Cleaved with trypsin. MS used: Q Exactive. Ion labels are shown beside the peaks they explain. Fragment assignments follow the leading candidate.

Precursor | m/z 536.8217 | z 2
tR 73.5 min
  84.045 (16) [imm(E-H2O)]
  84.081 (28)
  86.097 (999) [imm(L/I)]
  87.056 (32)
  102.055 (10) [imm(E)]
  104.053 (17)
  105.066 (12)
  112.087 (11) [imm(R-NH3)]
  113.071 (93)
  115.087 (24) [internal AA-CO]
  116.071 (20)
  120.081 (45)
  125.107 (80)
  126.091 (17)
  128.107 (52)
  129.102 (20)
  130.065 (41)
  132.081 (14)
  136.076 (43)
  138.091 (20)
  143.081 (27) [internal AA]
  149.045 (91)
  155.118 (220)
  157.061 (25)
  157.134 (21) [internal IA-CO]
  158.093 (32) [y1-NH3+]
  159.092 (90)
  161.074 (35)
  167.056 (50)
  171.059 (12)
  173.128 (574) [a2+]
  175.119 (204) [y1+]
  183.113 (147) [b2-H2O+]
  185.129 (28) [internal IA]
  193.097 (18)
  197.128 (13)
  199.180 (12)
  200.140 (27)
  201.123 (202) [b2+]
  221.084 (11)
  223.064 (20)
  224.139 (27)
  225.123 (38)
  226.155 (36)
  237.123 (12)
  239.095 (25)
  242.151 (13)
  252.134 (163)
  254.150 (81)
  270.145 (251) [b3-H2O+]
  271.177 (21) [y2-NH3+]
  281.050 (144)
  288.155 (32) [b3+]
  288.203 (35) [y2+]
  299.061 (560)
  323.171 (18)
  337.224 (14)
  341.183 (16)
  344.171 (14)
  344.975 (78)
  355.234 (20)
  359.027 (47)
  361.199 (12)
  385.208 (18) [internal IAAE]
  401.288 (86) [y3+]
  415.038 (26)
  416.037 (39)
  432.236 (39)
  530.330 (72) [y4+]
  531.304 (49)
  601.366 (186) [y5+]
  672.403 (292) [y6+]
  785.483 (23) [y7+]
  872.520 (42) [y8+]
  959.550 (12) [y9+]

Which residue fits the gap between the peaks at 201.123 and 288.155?
A gap of 87.032 fits serine (S), residue mass 87.032.

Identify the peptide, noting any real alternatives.
  LSSIAAELLR 0.99

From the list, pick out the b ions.
b2 and b3.

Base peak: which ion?
m/z 86.097 is assigned as imm(L/I), that is, the immonium ion of leucine or isoleucine.

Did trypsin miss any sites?
None.

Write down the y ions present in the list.
y1, y2, y3, y4, y5, y6, y7, y8 and y9.